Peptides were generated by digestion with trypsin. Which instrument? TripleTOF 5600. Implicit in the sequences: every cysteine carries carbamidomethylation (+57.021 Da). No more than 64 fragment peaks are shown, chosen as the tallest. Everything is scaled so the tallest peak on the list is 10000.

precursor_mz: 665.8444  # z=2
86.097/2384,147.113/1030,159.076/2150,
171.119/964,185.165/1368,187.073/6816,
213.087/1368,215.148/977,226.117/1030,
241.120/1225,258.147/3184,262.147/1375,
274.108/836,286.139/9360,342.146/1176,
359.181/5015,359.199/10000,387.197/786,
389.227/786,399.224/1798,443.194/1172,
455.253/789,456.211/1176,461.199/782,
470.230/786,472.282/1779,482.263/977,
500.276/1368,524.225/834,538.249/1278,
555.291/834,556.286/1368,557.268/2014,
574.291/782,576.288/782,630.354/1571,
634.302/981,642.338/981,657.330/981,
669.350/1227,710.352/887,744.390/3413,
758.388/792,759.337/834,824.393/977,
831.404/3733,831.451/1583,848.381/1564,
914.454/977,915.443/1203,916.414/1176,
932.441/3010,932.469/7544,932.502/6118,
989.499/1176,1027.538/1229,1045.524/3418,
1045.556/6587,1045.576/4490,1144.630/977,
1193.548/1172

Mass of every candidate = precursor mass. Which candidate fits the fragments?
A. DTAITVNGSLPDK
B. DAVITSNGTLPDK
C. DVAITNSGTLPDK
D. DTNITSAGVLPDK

Candidate B.

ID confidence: secure
What each peak is: 86.097 [immonium L/I], 147.113 [y1+], 159.076 [a2+], 187.073 [b2+], 213.087 [int(PD)], 258.147 [a3+], 286.139 [b3+], 359.199 [y3+], 399.224 [b4+], 455.253 [y4-NH3+], 472.282 [y4+], 482.263 [b5-H2O+], 500.276 [b5+], 630.354 [y6+], 657.330 [precursor-NH3++], 744.390 [y7+], 914.454 [y9-H2O+], 915.443 [y9-NH3+], 932.469 [y9+], 1027.538 [y10-H2O+], 1045.556 [y10+], 1144.630 [y11+]